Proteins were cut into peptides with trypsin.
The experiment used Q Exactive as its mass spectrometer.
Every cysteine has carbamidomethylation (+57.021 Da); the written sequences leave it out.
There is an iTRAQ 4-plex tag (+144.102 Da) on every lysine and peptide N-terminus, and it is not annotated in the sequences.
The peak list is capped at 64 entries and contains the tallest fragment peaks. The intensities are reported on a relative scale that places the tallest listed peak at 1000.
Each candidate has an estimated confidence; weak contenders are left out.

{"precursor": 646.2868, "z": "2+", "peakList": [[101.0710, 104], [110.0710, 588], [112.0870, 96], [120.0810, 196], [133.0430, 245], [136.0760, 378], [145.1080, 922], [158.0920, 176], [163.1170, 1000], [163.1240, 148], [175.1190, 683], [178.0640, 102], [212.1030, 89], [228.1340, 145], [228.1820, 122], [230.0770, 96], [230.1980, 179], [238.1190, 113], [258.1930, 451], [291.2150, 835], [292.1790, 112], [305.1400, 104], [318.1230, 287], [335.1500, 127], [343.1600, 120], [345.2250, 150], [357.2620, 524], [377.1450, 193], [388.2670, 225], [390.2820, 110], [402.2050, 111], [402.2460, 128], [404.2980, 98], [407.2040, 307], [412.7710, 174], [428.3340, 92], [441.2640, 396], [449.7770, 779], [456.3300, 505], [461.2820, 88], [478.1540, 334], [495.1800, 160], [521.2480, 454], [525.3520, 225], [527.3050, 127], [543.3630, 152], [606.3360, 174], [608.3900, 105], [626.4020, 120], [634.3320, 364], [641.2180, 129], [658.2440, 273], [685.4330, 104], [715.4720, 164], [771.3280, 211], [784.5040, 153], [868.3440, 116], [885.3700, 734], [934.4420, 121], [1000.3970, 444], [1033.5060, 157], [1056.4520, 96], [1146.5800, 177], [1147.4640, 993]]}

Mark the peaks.
112.0870	immonium R-NH3
120.0810	immonium F
133.0430	immonium C(cam)
136.0760	immonium Y
145.1080	whole tag
158.0920	y1-NH3+
175.1190	y1+
292.1790	b1+
318.1230	y2-NH3+
335.1500	y2+
343.1600	internal-DNL
407.2040	b2+
478.1540	y3-NH3+
495.1800	y3+
521.2480	b3+
606.3360	a4+
634.3320	b4+
641.2180	y4-NH3+
658.2440	y4+
771.3280	y5+
868.3440	y6-NH3+
885.3700	y6+
1000.3970	y7+

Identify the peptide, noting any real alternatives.
FDNLYCCR (99%)

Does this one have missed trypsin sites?
Zero.

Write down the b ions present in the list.
b1, b2, b3 and b4.

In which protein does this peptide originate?
Putative adenosylhomocysteinase 3 (Ahcyl2, Q68FL4), residues 370 to 377 (shared; other genes: 1).